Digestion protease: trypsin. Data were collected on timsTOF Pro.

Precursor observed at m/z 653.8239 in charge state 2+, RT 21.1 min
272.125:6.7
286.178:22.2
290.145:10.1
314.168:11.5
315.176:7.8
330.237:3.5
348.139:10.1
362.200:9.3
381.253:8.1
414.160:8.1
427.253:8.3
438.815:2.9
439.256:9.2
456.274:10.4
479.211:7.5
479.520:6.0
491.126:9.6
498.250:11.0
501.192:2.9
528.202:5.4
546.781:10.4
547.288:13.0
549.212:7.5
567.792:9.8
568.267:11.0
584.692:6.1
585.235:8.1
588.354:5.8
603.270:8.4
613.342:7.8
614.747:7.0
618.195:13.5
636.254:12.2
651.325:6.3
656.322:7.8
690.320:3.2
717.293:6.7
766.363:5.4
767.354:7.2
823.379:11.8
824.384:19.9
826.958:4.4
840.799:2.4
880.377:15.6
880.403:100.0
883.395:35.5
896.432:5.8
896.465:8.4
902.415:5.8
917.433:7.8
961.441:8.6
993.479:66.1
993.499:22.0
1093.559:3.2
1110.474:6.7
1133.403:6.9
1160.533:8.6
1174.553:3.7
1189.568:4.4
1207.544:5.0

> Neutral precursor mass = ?
1305.633 Da [(m/z − 1.00728) × 2].

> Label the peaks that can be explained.
  362.20 y3
  651.33 y6
  766.36 y7
  823.38 y8
  880.40 y9
  993.48 y10
  546.78 y11^2
  314.17 b3
  427.25 b4
  656.32 b7
  1160.53 b12
  1189.57 y12-H2O
  286.18 a3

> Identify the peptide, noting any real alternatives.
VDVIGGDTTSSQK
Probability: 0.99
Other possibilities: none

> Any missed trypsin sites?
None were missed.